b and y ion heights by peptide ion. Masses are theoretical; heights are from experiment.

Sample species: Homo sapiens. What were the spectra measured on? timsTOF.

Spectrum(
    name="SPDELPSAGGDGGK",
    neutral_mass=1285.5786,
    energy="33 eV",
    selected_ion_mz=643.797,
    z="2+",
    peaks=[(261.156, 1161, "y3"), (300.119, 2120, "b3"), (376.183, 1608, "y4"), (429.162, 2544, "b4"), (433.204, 804, "y5"), (490.226, 982, "y6"), (542.246, 9350, "b5"), (561.263, 2634, "y7"), (639.298, 1250, "b6"), (648.295, 1451, "y8"), (745.348, 9999, "y9"), (797.368, 937, "b8"), (858.432, 2656, "y10"), (987.474, 1942, "y11"), (1026.438, 1517, "b11"), (1102.501, 982, "y12")]
)

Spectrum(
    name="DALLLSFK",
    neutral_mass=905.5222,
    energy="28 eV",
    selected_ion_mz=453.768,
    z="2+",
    peaks=[(294.181, 2993, "y2"), (300.155, 3134, "b3"), (381.213, 4689, "y3"), (494.297, 3474, "y4"), (607.381, 9999, "y5"), (720.465, 9433, "y6")]
)

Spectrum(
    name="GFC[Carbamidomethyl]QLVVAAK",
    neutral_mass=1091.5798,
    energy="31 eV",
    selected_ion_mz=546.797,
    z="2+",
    peaks=[(289.187, 2978, "y3"), (365.128, 1837, "b3"), (388.255, 5468, "y4"), (487.324, 9999, "y5"), (493.186, 3999, "b4"), (600.408, 8857, "y6"), (606.270, 2367, "b5"), (705.339, 1959, "b6"), (728.466, 9267, "y7"), (888.497, 4855, "y8"), (946.482, 3103, "b9")]
)